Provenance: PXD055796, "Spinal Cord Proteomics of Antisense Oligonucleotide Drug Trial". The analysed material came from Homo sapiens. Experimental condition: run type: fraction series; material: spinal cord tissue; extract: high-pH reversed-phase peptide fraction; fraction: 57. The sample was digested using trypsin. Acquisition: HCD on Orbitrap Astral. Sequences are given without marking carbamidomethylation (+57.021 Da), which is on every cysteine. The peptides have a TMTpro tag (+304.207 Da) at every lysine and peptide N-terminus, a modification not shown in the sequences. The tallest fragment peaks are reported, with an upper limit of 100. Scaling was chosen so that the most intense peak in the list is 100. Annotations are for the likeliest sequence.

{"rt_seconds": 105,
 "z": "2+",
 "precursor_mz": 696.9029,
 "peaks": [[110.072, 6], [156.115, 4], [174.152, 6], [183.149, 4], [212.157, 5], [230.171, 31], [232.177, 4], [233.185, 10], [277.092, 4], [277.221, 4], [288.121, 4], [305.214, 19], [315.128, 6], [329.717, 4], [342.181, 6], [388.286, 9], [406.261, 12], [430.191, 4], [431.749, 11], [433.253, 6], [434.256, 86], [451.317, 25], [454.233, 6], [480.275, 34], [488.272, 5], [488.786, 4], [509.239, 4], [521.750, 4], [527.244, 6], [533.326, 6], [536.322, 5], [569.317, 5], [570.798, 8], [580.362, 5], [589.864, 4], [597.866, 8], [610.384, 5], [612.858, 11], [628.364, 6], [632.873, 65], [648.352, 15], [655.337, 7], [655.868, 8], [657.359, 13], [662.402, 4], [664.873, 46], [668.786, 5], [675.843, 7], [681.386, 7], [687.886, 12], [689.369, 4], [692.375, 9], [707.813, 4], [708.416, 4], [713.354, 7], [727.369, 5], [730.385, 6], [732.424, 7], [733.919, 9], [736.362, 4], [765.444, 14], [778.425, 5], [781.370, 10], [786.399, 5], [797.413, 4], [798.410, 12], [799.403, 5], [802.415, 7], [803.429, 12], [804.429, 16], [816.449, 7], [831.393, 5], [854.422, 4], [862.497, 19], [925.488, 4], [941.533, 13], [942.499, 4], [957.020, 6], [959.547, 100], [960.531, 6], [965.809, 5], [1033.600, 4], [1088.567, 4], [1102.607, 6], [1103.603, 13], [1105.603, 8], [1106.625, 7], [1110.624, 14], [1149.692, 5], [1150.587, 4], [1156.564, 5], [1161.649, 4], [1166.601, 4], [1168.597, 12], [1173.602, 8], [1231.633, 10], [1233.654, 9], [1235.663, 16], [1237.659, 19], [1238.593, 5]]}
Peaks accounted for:
y6	959.55
b1	434.26
y6(2+)	480.28
y1	451.32
cleaved tag	305.21
y5	862.50
y4	765.44
y6-H2O	941.53
p-H2O(2+)	687.89
a1	406.26
y5(2+)	431.75
b3	628.36
internal GQE	315.13
y2	580.36
y3	708.42
internal PPGQE	509.24
b6	942.50
Sequence: EPPGQEK [0.98]
Modified residues: only the fixed ones; Chemical formula: C49[13C]14H103N11[15N]4O19; Theoretical neutral mass: 1391.7906 Da; Error: +0.5 ppm; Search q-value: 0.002; Protein: Cystine/glutamate transporter (SLC7A11, Q9UPY5); Residues: 31-37